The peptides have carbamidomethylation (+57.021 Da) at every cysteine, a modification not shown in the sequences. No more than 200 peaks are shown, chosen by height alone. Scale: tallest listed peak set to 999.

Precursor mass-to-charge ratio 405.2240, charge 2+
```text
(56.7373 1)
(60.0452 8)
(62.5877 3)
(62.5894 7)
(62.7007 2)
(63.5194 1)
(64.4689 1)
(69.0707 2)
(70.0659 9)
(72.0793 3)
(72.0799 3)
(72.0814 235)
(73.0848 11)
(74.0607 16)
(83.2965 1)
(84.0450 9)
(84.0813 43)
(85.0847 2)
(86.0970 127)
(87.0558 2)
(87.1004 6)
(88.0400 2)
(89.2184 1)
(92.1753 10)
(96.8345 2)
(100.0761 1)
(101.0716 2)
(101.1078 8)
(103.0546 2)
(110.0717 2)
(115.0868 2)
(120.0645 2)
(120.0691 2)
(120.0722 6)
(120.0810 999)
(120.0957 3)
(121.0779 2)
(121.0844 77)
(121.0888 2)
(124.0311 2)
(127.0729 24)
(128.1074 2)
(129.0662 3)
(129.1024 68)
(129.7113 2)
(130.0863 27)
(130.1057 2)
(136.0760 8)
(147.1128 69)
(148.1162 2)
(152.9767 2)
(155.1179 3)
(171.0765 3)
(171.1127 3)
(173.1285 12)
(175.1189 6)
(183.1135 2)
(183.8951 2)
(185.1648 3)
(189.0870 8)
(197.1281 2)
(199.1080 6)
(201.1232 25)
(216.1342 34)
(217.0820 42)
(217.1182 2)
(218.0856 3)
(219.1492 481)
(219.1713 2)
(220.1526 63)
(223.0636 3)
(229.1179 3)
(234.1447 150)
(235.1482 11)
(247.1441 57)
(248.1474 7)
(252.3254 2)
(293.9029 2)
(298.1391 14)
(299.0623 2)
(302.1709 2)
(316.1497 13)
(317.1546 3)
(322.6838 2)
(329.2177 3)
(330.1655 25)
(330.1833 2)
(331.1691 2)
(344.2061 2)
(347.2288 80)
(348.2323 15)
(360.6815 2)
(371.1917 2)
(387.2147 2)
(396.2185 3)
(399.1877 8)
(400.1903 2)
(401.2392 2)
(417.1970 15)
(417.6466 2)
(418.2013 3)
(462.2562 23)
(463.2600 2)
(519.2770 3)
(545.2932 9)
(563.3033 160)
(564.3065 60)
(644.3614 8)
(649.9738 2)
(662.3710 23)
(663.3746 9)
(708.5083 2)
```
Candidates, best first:
  FVTDLSK (0.99)
Modified residues: none | Calculated monoisotopic mass: 808.4331 Da | Error: +0.5 ppm | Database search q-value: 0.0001 | Species: Aliivibrio salmonicida | Precursor neutral mass: 808.433 Da | Order taken from the database: none
Fragment annotation: 60.0452 [S immonium]; 72.0814 [V immonium]; 73.0848 [V immonium isotope]; 74.0607 [T immonium]; 84.0813 [K-NH3 immonium]; 85.0847 [K-NH3 immonium isotope]; 86.0970 [L/I immonium]; 87.1004 [L/I immonium isotope]; 88.0400 [D immonium]; 101.1078 [K immonium]; 120.0810 [F immonium]; 121.0844 [F immonium isotope]; 129.1024 [y1-H2O]; 130.0863 [y1-NH3]; 130.1057 [y1-H2O isotope]; 147.1128 [y1]; 148.1162 [y1 isotope]; 173.1285 [internal-VT-CO]; 183.1135 [internal-VT-H2O]; 189.0870 [internal-TD-CO]; 201.1232 [internal-VT]; 216.1342 [y2-H2O]; 217.0820 [internal-TD]; 217.1182 [y2-NH3]; 218.0856 [internal-TD isotope]; 219.1492 [a2]; 220.1526 [a2 isotope]; 229.1179 [internal-DL]; 234.1447 [y2]; 235.1482 [y2 isotope]; 247.1441 [b2]; 248.1474 [b2 isotope]; 298.1391 [internal-VTD-H2O]; 316.1497 [internal-VTD]; 317.1546 [internal-VTD isotope]; 322.6838 [y6-H2O 2+]; 329.2177 [y3-H2O]; 330.1655 [internal-TDL]; 330.1833 [b3-H2O]; 331.1691 [internal-TDL isotope]; 347.2288 [y3]; 348.2323 [y3 isotope]; 396.2185 [parent-H2O 2+]; 417.1970 [internal-TDLS]; 418.2013 [internal-TDLS isotope]; 462.2562 [y4]; 463.2600 [y4 isotope]; 545.2932 [y5-H2O]; 563.3033 [y5]; 564.3065 [y5 isotope]; 644.3614 [y6-H2O]; 662.3710 [y6]; 663.3746 [y6 isotope]

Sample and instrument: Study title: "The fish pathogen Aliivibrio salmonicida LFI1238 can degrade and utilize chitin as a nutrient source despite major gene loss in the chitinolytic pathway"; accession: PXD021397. The sample derives from Aliivibrio salmonicida LFI1238. Conditions of this sample: strain: LFI1238; medium: minimal medium with 1% beta-chitin as sole carbon source; time: mid-exponential phase. The sample was digested using trypsin. The mass spectrometer used was Q Exactive, with HCD as the fragmentation method.